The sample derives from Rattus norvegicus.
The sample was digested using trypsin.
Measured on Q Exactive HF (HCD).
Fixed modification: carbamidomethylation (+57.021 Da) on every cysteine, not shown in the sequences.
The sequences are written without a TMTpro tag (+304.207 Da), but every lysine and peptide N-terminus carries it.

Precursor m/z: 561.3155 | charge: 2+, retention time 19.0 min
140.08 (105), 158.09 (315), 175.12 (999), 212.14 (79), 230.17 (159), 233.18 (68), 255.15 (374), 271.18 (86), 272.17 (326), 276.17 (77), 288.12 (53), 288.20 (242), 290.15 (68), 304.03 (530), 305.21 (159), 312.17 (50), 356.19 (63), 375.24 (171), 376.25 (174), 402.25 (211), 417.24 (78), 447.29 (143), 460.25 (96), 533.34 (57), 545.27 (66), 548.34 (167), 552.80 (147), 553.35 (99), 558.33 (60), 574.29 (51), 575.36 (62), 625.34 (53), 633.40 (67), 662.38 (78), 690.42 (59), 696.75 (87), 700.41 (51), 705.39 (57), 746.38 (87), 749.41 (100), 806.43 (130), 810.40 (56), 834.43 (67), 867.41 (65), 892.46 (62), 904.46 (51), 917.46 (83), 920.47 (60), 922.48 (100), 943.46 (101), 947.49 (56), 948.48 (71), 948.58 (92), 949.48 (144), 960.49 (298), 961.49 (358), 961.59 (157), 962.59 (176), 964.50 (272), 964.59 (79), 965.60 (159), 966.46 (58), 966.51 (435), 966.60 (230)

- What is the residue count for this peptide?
  8 amino acid residues.

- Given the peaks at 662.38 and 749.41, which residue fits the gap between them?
  Measured gap 87.03 versus residue mass 87.03: a match to serine (S).

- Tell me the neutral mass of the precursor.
  1120.616 Da, from (m/z − 1.00728) × 2.

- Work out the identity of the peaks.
  158.09  y1-NH3
175.12  y1
255.15  y2-NH3
272.17  y2
305.21  tag ion
356.19  y3-NH3
376.25  b1
447.29  b2
460.25  y4
548.34  b3
552.80  precursor-NH3++
574.29  y5
662.38  b4
746.38  y7
749.41  b5

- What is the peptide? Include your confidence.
  AATNSTPR
Reliability: 99%

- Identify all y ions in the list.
  y1, y2, y4, y5 and y7.

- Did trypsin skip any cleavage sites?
  It has none.

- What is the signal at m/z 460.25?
  m/z: 460.25 | Ion: y4 | Description: the last 4 residues (STPR), charge 1+

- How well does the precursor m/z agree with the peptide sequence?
  m/z (calc) = 561.3153; error = +0.3 ppm.